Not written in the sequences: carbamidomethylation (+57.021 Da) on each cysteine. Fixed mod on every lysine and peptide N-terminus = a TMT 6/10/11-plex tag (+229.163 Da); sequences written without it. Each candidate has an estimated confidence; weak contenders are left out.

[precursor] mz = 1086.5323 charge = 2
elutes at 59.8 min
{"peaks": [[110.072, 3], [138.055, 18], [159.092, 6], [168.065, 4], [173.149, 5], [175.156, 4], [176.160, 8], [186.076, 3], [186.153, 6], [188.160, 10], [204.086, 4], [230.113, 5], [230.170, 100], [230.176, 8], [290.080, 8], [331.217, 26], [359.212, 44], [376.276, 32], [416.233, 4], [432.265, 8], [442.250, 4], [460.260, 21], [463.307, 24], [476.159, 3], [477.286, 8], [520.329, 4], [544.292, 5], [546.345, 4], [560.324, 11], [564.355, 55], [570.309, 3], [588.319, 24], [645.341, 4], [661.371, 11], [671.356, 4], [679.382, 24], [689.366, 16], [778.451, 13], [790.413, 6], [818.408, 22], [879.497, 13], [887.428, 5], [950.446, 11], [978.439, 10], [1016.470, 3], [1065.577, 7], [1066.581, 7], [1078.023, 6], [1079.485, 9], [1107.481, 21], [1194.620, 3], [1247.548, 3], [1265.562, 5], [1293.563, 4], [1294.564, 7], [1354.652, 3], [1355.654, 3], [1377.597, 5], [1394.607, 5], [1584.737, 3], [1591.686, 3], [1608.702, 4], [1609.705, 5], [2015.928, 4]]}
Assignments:
ion	m/z
imm(W)	159.092
internal TQ	230.113
intact tag	230.170
internal EC	290.080
a(1)	331.217
b(1)	359.212
y(1)	376.276
a(2)	432.265
b(2)-H2O	442.250
b(2)	460.260
y(2)	463.307
internal CEW	476.159
y(3)-H2O	546.345
a(3)	560.324
y(3)	564.355
b(3)-H2O	570.309
b(3)	588.319
y(4)-H2O	661.371
b(4)-H2O	671.356
y(4)	679.382
b(4)	689.366
y(5)	778.451
a(5)	790.413
b(5)	818.408
y(6)	879.497
a(6)	950.446
b(6)	978.439
y(7)	1065.577
y(7) isotope	1066.581
precursor-NH3 2+	1078.023
a(7)	1079.485
b(7)	1107.481
y(8)	1194.620
a(8)	1265.562
b(8)	1293.563
y(9)	1354.652
y(9) isotope	1355.654
b(9)	1394.607
y(11)	1584.737
b(11)-NH3	1591.686
b(11)	1608.702
b(11) isotope	1609.705
Suggested sequence: ETQTECEWTVDTSK, almost certain, 99%
Modifications: only the fixed ones
Formula: C86[13C]8H148N20[15N]2O34S
Explained intensity: 83%
Backbone bonds with an ion: 13 of 13
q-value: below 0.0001
Measured neutral mass: 2171.050 Da

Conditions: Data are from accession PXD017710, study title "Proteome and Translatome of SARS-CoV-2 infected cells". Sample source (organism): Homo sapiens. Digestion was done with trypsin. Recorded with HCD fragmentation (instrument: Q Exactive HF).